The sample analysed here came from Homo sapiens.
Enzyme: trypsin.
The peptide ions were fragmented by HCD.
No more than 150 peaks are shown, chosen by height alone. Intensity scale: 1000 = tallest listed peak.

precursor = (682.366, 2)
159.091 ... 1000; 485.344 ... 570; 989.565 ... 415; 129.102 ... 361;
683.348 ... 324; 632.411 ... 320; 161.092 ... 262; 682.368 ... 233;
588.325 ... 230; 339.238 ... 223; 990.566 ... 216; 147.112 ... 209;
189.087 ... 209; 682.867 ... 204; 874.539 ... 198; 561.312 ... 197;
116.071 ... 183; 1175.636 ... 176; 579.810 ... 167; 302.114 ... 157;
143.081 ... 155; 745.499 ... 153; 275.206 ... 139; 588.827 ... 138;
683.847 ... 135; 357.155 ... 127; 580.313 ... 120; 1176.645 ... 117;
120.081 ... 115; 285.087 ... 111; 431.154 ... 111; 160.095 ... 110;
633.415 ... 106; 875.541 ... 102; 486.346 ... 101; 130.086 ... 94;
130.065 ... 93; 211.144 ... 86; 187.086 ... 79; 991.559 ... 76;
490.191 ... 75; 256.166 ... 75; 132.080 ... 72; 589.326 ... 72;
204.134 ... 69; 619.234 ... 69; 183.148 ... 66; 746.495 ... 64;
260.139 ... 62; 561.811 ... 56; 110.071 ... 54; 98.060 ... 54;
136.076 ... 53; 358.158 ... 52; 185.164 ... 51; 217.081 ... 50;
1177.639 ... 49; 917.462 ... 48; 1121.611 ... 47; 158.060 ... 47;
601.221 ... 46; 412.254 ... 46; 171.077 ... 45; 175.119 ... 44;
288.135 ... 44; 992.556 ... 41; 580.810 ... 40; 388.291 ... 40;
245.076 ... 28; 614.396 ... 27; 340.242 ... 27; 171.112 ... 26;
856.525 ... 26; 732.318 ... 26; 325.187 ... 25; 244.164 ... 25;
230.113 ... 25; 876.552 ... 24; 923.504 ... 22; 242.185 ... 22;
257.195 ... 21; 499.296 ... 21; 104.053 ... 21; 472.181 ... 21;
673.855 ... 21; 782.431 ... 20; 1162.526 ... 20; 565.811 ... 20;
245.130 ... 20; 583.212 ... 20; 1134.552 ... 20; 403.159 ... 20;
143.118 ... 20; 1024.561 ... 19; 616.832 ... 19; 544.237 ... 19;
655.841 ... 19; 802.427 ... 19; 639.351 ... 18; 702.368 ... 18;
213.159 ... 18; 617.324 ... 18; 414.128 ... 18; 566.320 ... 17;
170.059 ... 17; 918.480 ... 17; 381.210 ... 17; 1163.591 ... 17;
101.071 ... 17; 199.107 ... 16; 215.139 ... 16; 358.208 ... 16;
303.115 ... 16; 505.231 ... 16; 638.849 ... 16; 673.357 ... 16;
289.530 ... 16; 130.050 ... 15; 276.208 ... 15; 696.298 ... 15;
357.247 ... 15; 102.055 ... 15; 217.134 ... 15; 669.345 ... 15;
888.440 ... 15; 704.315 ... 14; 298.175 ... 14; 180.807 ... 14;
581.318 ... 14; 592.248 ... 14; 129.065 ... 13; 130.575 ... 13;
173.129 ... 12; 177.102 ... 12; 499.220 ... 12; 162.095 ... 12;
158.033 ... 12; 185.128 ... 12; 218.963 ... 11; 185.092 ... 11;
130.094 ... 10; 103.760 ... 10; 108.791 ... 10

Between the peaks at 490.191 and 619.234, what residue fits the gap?
The difference is 129.043, which corresponds to glutamate (E), residue mass 129.043.

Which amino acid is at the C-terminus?
K = lysine.

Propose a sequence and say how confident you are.
STWDEIFPLKK
Conf.: confident

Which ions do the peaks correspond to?
y(1)+	147.112
y(2)+	275.206
y(3)+	388.291
y(4)+	485.344
y(5)+	632.411
y(6)+	745.499
y(7)+	874.539
y(8)+	989.565
y(9)+	1175.636
y(9)++	588.325
y(10)++	638.849
b(2)+	189.087
b(4)+	490.191
b(5)+	619.234
b(6)+	732.318
y(1)-H2O+	129.102
y(1)-NH3+	130.086
y(2)-H2O+	257.195
y(7)-H2O+	856.525
y(9)-NH3++	579.810
b(2)-H2O+	171.077
b(3)-H2O+	357.155
b(4)-H2O+	472.181
b(5)-H2O+	601.221
a(2)+	161.092
prec-H2O++	673.357
prec-NH3++	673.855
prec++	682.368
PL-CO internal	183.148
PL internal	211.144
DE-CO internal	217.081
FP-CO internal	217.134
LK internal	242.185
DE internal	245.076
FP internal	245.130
TW-CO internal	260.139
TW internal	288.135
WD internal	302.114
PLK internal	339.238
DEI internal	358.158
TWD internal	403.159
WDE internal	431.154
DEIF internal	505.231
WDEI internal	544.237
imm E	102.055
imm F	120.081
imm W	159.091
imm W M+1	160.095
a(2)+ M+1	162.095
y(2)+ M+1	276.208
WD internal M+1	303.115
PLK internal M+1	340.242
y(4)+ M+1	486.346
y(9)-NH3++ M+1	580.313
y(9)-NH3++ M+2	580.810
y(9)++ M+1	588.827
y(9)++ M+2	589.326
y(5)+ M+1	633.415
y(10)++ M+1	639.351
prec++ M+1	682.867
y(6)+ M+1	746.495
y(7)+ M+1	875.541
y(7)+ M+2	876.552
y(8)+ M+1	990.566
y(9)+ M+1	1176.645
y(9)+ M+2	1177.639